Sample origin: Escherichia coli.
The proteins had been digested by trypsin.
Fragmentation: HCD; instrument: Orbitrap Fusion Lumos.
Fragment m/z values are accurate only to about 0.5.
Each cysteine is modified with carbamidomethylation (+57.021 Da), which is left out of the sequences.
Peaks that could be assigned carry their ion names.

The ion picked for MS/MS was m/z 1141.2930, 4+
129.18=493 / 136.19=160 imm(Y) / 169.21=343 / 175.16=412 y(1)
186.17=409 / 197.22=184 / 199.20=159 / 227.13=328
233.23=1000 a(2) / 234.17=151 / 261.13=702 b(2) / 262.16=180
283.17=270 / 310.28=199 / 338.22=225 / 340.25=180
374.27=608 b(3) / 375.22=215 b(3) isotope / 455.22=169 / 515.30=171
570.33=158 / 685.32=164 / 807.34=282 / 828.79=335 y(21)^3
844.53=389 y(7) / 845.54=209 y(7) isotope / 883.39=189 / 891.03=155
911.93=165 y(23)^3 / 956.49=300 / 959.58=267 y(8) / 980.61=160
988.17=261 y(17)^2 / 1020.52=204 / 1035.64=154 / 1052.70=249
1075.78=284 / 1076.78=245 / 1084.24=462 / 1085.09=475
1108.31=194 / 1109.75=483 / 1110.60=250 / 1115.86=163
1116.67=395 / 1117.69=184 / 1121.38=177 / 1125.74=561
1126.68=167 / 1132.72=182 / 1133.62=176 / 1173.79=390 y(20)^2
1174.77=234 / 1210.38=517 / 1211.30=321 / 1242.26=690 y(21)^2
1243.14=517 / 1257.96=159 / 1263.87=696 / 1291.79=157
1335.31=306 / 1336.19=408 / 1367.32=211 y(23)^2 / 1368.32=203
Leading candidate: M[Oxidation]ILTDGKPEIDDDTGLVSYHDQQGNAM[Oxidation]QINRDDVSQIIER 90%
Modifications: oxidation on M1 and oxidation on M27
Molecular formula: C189H305N55O72S2
Theoretical neutral mass: 4561.1337 Da
Error: +2.0 ppm
Bonds covered: 9 of 39
Taxon: Escherichia coli